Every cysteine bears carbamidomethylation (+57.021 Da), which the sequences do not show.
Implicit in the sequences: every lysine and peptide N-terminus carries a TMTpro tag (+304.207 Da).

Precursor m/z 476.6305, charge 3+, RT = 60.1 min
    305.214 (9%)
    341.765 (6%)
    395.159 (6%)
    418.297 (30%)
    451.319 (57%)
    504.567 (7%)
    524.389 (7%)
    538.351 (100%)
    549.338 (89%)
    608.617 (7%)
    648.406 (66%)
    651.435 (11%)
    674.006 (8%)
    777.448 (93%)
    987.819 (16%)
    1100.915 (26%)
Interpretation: LMVELSK
Match confidence: high
Mods: only the fixed ones
Calculated mass: 1426.8715 Da
Precursor error: -1.3 ppm
Intensity explained: 85%
Peak identities:
538.351,y(2)
777.448,b(4)
549.338,b(2)
648.406,b(3)
451.319,y(1)
418.297,b(1)
651.435,y(3)
305.214,tag ion

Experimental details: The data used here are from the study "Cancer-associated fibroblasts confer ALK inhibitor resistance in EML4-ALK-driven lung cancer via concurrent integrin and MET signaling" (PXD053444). The sample was sourced from Homo sapiens. The digestion used trypsin. Mass spectrometer: Q Exactive.